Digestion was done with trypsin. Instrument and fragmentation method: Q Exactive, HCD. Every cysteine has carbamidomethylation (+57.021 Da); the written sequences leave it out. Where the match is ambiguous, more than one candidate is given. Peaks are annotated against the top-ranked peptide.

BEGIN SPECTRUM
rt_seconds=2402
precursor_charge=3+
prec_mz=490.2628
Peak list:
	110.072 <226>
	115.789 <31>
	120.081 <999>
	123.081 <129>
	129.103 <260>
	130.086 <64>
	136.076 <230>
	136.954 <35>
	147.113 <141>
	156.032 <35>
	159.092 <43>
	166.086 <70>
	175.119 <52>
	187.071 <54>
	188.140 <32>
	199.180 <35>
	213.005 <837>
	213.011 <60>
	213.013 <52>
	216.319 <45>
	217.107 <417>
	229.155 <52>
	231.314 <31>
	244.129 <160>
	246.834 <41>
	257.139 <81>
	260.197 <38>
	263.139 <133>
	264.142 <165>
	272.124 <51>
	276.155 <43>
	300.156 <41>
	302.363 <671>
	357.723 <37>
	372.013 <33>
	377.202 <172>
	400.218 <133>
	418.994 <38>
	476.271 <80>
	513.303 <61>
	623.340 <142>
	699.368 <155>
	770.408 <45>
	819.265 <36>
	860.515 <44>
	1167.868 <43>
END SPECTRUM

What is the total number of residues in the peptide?
13 amino acid residues.

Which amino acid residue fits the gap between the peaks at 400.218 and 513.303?
They sit 113.085 apart, and that matches leucine or isoleucine (L/I) (residue mass 113.084).

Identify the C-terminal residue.
It is lysine (K).

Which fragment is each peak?
147.113 [y1], 276.155 [y2], 377.202 [y3], 476.271 [y4], 623.340 [y5], 770.408 [y6], 244.129 [b2], 400.218 [b4], 513.303 [b5], 699.368 [b7], 129.103 [y1-H2O], 130.086 [y1-NH3], 272.124 [DGV internal], 300.156 [IAD internal], 120.081 [immonium F]

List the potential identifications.
  KDGVIADFFVTEK	very high

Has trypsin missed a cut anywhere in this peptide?
1 (after K1).